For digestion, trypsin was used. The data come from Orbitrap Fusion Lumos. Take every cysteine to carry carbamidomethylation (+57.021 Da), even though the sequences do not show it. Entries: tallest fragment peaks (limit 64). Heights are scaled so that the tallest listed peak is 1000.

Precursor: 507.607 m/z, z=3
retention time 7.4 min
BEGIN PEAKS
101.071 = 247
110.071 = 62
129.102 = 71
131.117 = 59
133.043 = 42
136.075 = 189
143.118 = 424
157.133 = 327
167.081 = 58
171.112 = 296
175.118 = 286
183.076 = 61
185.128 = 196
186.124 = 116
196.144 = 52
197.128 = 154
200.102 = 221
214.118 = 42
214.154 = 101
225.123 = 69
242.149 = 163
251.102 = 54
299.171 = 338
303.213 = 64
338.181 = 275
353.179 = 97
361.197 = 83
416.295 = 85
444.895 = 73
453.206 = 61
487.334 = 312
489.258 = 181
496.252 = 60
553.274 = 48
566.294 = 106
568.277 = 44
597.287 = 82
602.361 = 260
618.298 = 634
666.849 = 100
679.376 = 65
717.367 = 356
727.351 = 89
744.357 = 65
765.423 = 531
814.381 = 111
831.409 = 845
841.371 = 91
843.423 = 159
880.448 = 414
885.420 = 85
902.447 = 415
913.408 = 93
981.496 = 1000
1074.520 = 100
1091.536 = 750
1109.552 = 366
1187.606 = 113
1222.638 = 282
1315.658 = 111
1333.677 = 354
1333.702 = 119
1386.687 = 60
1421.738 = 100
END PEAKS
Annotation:
* 175.118 = y1
* 303.213 = y2
* 416.295 = y3
* 487.334 = y4
* 602.361 = y5
* 765.423 = y6
* 880.448 = y7
* 981.496 = y8
* 1109.552 = y9
* 1222.638 = y10
* 1421.738 = y12
* 171.112 = b2
* 299.171 = b3
* 1091.536 = y9-H2O
* 1333.677 = y11-NH3
* 666.849 = y11-H2O++
* 143.118 = a2
* 157.133 = internal AL-CO
* 185.128 = internal AL
* 200.102 = internal AQ
* 214.154 = internal QL-CO
* 242.149 = internal QL
* 101.071 = Q immonium
* 136.075 = Y immonium
Likeliest peptide: VAQLQTDYDALKR, probability 99%
Calculated monoisotopic mass: 1519.7995 Da
Bond coverage: 12 of 12
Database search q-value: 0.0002